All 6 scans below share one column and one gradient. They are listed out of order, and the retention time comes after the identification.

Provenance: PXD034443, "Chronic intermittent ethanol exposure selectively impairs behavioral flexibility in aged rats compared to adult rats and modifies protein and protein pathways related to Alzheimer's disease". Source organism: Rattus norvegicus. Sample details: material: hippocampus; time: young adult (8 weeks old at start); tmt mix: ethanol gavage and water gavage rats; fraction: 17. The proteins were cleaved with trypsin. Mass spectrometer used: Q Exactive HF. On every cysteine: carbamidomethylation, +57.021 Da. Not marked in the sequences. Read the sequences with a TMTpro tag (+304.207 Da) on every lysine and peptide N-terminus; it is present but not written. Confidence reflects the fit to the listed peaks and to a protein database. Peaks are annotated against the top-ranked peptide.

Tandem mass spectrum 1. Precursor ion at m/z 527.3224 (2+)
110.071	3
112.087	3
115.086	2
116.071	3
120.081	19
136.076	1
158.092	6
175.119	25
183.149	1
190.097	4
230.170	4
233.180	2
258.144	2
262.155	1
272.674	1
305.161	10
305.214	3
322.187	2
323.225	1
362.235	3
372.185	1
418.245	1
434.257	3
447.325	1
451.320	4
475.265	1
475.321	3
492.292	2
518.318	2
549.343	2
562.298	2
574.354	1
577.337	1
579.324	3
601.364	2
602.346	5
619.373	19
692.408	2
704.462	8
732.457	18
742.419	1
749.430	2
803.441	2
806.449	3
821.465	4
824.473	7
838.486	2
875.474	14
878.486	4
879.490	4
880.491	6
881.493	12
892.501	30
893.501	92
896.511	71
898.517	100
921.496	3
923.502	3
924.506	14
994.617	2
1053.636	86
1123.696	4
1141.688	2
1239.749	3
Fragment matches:
175.119,y(1) +R
322.187,y(2) +F
492.292,y(4) +GL
579.324,y(5) +S
692.408,y(6) +L
362.235,b(1) +G
475.321,b(2) +L
619.373,b(4) +SG
732.457,b(5) +L
158.092,y(1)-NH3
305.161,y(2)-NH3
418.245,y(3)-NH3
475.265,y(4)-NH3
562.298,y(5)-NH3
601.364,b(4)-H2O
447.325,a(2)
704.462,a(5)
518.318,parent-H2O²⁺
1053.636,parent
112.087,imm R-NH3
120.081,imm F
305.214,intact tag
Leading candidate: GLSGLFR
Conf.: very strong
RT: 66.1 min

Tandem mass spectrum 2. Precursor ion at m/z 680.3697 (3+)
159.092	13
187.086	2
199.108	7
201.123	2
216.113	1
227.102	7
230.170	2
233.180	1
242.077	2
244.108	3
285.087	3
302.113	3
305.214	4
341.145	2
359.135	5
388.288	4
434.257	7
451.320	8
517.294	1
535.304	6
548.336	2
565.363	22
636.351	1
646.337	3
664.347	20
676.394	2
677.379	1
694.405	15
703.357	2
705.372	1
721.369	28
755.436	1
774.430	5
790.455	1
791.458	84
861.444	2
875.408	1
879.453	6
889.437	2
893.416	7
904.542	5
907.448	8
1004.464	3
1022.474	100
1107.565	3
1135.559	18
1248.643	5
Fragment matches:
451.320,y(1) +K
565.363,y(2) +N
694.405,y(3) +E
791.458,y(4) +P
904.542,y(5) +L
434.257,b(1) +E
535.304,b(2) +T
664.347,b(3) +E
721.369,b(4) +G
907.448,b(5) +W
1022.474,b(6) +D
1135.559,b(7) +I
1248.643,b(8) +L
548.336,y(2)-NH3
676.394,y(3)-H2O
677.379,y(3)-NH3
774.430,y(4)-NH3
517.294,b(2)-H2O
646.337,b(3)-H2O
703.357,b(4)-H2O
889.437,b(5)-H2O
1004.464,b(6)-H2O
636.351,a(3)
879.453,a(5)
1107.565,a(7)
199.108,internal PE-CO
216.113,internal GW-CO
227.102,internal PE
244.108,internal GW
302.113,internal WD
341.145,internal PEN
359.135,internal GWD
159.092,imm W
305.214,intact tag
Leading candidate: ETEGWDILPENK
Conf.: very strong
RT: 76.5 min

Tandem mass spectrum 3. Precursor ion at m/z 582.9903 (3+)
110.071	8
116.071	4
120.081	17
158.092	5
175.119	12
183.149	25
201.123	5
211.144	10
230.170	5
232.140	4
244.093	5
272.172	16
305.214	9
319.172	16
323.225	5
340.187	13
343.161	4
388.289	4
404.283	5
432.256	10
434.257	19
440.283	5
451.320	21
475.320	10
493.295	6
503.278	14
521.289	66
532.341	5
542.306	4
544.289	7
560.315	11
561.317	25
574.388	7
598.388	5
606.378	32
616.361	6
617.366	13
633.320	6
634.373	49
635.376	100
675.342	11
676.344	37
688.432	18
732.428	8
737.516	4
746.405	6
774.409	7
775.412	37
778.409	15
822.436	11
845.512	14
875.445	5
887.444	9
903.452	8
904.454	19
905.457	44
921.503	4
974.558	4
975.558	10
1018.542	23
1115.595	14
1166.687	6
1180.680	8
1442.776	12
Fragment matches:
175.119,y(1) +R
232.140,y(2) +G
319.172,y(3) +S
432.256,y(4) +L
560.315,y(5) +Q
675.342,y(6) +D
774.409,y(7) +V
903.452,y(8) +E
434.257,b(1) +E
521.289,b(2) +S
634.373,b(3) +L
158.092,y(1)-NH3
542.306,y(5)-H2O
503.278,b(2)-H2O
616.361,b(3)-H2O
493.295,a(2)
606.378,a(3)
340.187,internal PIE
343.161,internal VDQ
305.214,intact tag
Leading candidate: ESLPIEVDQLSGR
Conf.: very strong
RT: 73.2 min

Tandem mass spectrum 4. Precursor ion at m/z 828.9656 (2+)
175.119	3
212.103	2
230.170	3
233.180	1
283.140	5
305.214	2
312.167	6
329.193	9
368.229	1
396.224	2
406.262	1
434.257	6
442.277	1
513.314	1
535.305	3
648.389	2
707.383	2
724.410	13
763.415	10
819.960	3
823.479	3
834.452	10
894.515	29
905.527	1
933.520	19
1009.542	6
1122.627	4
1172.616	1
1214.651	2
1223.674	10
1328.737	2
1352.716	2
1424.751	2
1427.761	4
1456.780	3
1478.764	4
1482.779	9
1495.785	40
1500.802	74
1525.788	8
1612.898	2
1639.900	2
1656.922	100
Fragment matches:
175.119,y(1) +R
329.193,y(3) +PG
442.277,y(4) +I
513.314,y(5) +A
724.410,y(7) +PN
823.479,y(8) +V
894.515,y(9) +A
1009.542,y(10) +D
1122.627,y(11) +I
1223.674,y(12) +T
434.257,b(1) +E
535.305,b(2) +T
648.389,b(3) +I
763.415,b(4) +D
834.452,b(5) +A
933.520,b(6) +V
1328.737,b(10)
312.167,y(3)-NH3
707.383,y(7)-NH3
406.262,a(1)
905.527,a(6)
819.960,parent-H2O²⁺
1656.922,parent
283.140,internal PNA
396.224,internal PNAI
305.214,intact tag
Leading candidate: ETIDAVPNAIPGR
Conf.: very strong
RT: 60.1 min

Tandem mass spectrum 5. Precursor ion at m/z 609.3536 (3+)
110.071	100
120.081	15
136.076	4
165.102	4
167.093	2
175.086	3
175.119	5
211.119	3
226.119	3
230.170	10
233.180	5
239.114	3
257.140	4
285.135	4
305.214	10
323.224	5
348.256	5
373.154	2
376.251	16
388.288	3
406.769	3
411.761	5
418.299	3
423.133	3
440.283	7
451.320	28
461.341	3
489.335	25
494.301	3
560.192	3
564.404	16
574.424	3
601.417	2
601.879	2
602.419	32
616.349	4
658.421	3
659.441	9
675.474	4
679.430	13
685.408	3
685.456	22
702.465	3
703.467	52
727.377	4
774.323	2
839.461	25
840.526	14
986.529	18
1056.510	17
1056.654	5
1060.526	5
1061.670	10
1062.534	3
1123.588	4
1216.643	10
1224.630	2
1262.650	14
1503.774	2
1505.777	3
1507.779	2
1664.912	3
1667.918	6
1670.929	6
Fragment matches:
451.320,y(1) +K
564.404,y(2) +L
679.430,y(3) +D
839.461,y(4) +C
986.529,y(5) +F
1123.588,y(6) +H
1224.630,y(7) +T
376.251,b(1) +A
489.335,b(2) +L
602.419,b(3) +L
703.467,b(4) +T
840.526,b(5) +H
494.301,b(6)²⁺ +F
1262.650,b(8) +CD
685.456,b(4)-H2O
411.761,b(5)-H2O²⁺
348.256,a(1)
461.341,a(2)
574.424,a(3)
675.474,a(4)
211.119,internal TH-CO
239.114,internal TH
257.140,internal HF-CO
285.135,internal HF
423.133,internal FCD
560.192,internal HFCD
110.071,imm H
120.081,imm F
305.214,intact tag
Leading candidate: ALLTHFCDLK
Conf.: very strong
RT: 69.1 min

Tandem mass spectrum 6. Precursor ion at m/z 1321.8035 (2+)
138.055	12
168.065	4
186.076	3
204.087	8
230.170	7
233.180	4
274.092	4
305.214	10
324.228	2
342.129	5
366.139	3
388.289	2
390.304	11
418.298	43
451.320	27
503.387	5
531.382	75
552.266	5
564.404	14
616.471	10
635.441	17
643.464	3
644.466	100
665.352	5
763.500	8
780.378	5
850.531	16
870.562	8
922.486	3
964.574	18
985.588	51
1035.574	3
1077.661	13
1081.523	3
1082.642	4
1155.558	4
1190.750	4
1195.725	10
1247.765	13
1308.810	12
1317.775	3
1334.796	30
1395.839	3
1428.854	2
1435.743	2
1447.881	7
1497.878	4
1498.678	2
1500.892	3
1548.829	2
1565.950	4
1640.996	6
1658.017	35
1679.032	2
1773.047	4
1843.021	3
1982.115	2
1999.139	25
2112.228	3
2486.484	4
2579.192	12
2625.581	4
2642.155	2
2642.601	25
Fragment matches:
451.320,y(1) +K
564.404,y(2) +L
635.441,y(3) +A
763.500,y(4) +Q
850.531,y(5) +S
964.574,y(6) +N
1077.661,y(7) +L
1190.750,y(8) +L
1247.765,y(9) +G
1334.796,y(10) +S
1447.881,y(11) +I
1658.017,y(13) +PL
1773.047,y(14) +D
1999.139,y(16) +PE
2112.228,y(17) +L
418.298,b(1) +L
531.382,b(2) +L
644.466,b(3) +L
870.562,b(5) +PE
985.588,b(6) +D
1082.642,b(7) +P
1195.725,b(8) +L
1308.810,b(9) +I
1395.839,b(10) +S
1565.950,b(12) +GL
1679.032,b(13) +L
1317.775,y(10)-NH3
1640.996,y(13)-NH3
1982.115,y(16)-NH3
390.304,a(1)
503.387,a(2)
616.471,a(3)
2642.601,parent
324.228,internal LLP
342.129,internal PED
552.266,internal PEDPL
665.352,internal PEDPLI
305.214,intact tag
Leading candidate: LLLPEDPLISGLLNSQALK
Conf.: very strong
RT: 105.8 min